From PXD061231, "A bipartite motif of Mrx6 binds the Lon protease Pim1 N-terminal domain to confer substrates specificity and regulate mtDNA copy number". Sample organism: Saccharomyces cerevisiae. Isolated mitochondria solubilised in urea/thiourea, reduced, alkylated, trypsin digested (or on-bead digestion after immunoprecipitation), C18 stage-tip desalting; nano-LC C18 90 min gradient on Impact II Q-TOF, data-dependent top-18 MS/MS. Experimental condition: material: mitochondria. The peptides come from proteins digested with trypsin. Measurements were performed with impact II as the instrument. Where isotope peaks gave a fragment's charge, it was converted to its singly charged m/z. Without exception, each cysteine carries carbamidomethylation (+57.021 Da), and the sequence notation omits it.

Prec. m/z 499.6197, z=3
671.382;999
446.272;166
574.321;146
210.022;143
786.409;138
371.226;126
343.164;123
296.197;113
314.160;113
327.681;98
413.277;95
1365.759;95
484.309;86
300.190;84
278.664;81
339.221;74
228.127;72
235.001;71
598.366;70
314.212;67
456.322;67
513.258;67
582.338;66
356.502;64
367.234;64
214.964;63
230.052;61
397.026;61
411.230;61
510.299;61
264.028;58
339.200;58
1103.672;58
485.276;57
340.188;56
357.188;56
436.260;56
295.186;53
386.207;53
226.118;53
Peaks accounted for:
  446.272 y4
  574.321 y5 +Q
  671.382 y6 +P
  786.409 y7 +D
  314.212 b3 +LSL
  413.277 b4 +V
  484.309 b5 +A
  598.366 b6 +N
  278.664 y5-H2O^2
  327.681 y6-NH3^2
  1365.759 y13-H2O
  296.197 b3-H2O
  226.118 int(PQ)
  300.190 int(SLV)
  339.200 int(PQL)
  371.226 int(SLVA)
Assignment: LSLVANIDPQLGTR, confident
PTMs: none
Monoisotopic mass: 1495.8358 Da
Error: +1.0 ppm
Matched intensity: 60%
Species: Saccharomyces cerevisiae
Measured neutral mass: 1495.837 Da